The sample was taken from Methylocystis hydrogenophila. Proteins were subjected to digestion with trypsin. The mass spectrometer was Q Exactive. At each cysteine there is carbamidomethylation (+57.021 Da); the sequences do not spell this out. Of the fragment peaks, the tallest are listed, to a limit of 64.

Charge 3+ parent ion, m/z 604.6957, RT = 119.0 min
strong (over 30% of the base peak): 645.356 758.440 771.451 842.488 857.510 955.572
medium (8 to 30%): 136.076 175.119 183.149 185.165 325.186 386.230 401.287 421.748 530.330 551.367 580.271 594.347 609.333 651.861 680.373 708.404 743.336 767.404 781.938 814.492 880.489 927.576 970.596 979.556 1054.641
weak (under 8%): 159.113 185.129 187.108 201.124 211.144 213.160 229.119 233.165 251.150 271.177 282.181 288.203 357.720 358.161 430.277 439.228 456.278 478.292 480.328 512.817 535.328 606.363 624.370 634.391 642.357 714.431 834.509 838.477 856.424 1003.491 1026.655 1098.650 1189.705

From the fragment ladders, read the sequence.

Precursor at m/z 604.6957 and 3+, hence neutral mass 1811.065 Da.

From a start of water plus a proton (19.018), the y ions read from the C-terminal end:
y1 175.119: +156.101 = R
y2 288.203: +113.084 = L/I
y3 401.287: +113.084 = L/I
y4 530.330: +129.043 = E
y5 645.356: +115.026 = D
y6 758.440: +113.084 = L/I
y7 857.510: +99.070 = V
y8 970.596: +113.086 = L/I
y 1098.650: +128.054 = a gap, perhaps Q, or A + G
From the final y ion to the whole peptide (MH+): 713.42 = residues not identified by this step

b fragments, read from the N-terminus, starting with one proton (1.007):
b 480.328: +479.321 = residues not identified by this step
b 551.367: +71.039 = A
b 714.431: +163.064 = Y
b 771.451: +57.020 = G
b 842.488: +71.037 = A
b 955.572: +113.084 = L/I
b 1054.641: +99.069 = V

Putting the steps together: [479.321 Da]AYGALVLDELLR. This is not a full sequence. Mass does not tell L from I, so L stands for either.

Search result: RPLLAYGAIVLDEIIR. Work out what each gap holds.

The gap of 479.321 is RPLL, calculated 479.322.
Calculated mass 1811.067 Da; observed 1811.065 Da.

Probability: 99%
Ions assigned: 175.119 y1, 288.203 y2, 401.287 y3, 530.330 y4, 645.356 y5, 758.440 y6, 857.510 y7, 970.596 y8, 1098.650 y10, 480.328 b4, 551.367 b5, 714.431 b6, 357.720 b6^2, 771.451 b7, 386.230 b7^2, 842.488 b8, 421.748 b8^2, 955.572 b9, 478.292 b9^2, 1054.641 b10, 271.177 y2-17, 814.492 a8, 927.576 a9, 183.149 int. PL-28, 185.129 int. LA, 185.165 int. IV-28, 201.124 int. LD-28, 211.144 int. PL, 213.160 int. IV, 229.119 int. LD, 358.161 int. LDE, 136.076 Imm-Y